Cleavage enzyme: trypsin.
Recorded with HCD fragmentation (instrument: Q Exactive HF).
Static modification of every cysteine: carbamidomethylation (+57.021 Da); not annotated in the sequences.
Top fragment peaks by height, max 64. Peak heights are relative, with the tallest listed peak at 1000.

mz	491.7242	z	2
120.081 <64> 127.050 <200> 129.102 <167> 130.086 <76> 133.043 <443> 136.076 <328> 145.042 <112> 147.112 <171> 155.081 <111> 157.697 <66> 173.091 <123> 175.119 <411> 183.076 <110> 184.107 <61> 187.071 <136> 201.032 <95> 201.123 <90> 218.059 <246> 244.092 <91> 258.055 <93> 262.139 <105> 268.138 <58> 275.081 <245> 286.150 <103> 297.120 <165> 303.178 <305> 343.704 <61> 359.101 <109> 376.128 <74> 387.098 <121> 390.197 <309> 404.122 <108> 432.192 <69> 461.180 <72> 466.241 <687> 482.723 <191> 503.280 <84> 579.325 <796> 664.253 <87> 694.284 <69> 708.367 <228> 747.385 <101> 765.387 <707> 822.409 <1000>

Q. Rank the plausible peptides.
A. CGGELYQR (0.99)

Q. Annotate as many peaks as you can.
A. 133.043 [a1], 136.076 [imm Y], 175.119 [y1], 187.071 [GE internal], 218.059 [b2], 244.092 [GGE internal], 275.081 [b3], 286.150 [y2-NH3], 303.178 [y2], 376.128 [a4], 404.122 [b4], 466.241 [y3], 482.723 [precursor-H2O(2+)], 579.325 [y4], 708.367 [y5], 747.385 [y6-H2O], 765.387 [y6], 822.409 [y7]

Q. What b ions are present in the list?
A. b2, b3 and b4.

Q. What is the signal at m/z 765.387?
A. The peak at m/z 765.387 is y6: the last 6 residues (GELYQR), charge 1+.

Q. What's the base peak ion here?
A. m/z 822.409 = y7; the last 7 residues (GGELYQR), charge 1+.

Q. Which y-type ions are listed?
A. y1, y2, y3, y4, y5, y6 and y7.